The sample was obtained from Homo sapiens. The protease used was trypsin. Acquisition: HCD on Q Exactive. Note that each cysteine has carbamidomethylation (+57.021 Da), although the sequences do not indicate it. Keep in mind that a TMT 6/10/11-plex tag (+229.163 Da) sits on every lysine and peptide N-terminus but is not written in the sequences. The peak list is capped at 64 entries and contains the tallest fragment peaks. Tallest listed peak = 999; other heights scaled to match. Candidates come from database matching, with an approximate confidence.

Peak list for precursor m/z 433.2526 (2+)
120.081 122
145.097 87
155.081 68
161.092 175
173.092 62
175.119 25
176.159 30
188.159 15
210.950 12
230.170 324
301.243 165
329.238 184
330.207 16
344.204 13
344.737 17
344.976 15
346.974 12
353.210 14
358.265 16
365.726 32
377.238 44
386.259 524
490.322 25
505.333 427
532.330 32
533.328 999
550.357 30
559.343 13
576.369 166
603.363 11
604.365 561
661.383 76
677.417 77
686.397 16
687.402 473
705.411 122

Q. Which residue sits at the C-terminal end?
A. Alanine (A)

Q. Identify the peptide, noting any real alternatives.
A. {"VGFATAA": 0.95}

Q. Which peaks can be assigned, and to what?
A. 533.328 = b3, 604.365 = b4, 386.259 = b2, 687.402 = b5-H2O, 505.333 = a3, 230.170 = cleaved tag, 329.238 = b1, 161.092 = y2, 576.369 = a4, 301.243 = a1, 705.411 = b5, 120.081 = imm(F), 145.097 = int AT-CO, 677.417 = a5, 155.081 = int AT-H2O, 173.092 = int AT, 358.265 = a2

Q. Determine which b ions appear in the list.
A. b1, b2, b3, b4 and b5.

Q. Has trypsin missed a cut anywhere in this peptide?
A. Missed cleavages: none.

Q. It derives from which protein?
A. Gastricsin (PGC, P20142), residues 382 to 388.

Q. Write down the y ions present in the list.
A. y2.